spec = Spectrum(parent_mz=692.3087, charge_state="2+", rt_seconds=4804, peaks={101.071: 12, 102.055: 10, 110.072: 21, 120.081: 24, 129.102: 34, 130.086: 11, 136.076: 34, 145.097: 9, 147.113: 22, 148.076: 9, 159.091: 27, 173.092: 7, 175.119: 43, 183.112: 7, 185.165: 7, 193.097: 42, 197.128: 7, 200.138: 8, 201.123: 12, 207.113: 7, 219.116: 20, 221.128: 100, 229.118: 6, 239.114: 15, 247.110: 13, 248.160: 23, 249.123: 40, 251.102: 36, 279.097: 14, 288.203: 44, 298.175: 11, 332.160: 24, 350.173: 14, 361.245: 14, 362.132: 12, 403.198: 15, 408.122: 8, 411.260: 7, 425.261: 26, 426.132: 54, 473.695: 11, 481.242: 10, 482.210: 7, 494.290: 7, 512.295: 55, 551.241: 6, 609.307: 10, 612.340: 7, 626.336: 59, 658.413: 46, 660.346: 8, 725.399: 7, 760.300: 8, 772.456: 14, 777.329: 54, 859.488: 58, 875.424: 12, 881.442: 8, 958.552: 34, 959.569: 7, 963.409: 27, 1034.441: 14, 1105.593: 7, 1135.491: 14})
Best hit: TFTAWC(triox)NSHLR
Probability: 0.90
Other candidates: none found
PTMs: trioxidation on C6; Formula: C59H86N18O19S; Calculated monoisotopic mass: 1382.6037 Da; Precursor error: -0.6 ppm; Explained intensity: 49%; Precursor neutral mass: 1382.603 Da
Identified fragments: y1 = 175.119, y2 = 288.203, y3 = 425.261, y4 = 512.295, y5 = 626.336, y6 = 777.329, y7 = 963.409, y7²⁺ = 482.210, y8 = 1034.441, y9 = 1135.491, b2 = 249.123, b3 = 350.173, y5-NH3 = 609.307, y6-NH3 = 760.300, y7-NH3²⁺ = 473.695, b3-H2O = 332.160, b4-H2O = 403.198, a2 = 221.128, int TA-CO = 145.097, int TA = 173.092, imm. H = 110.072, imm. F = 120.081, imm. W = 159.091

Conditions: Origin (species): Mus musculus. Sample details: genotype: wild type; material: bladder; extract: integral membrane fraction (carbonate-extracted); time: adult. Cleavage enzyme: trypsin.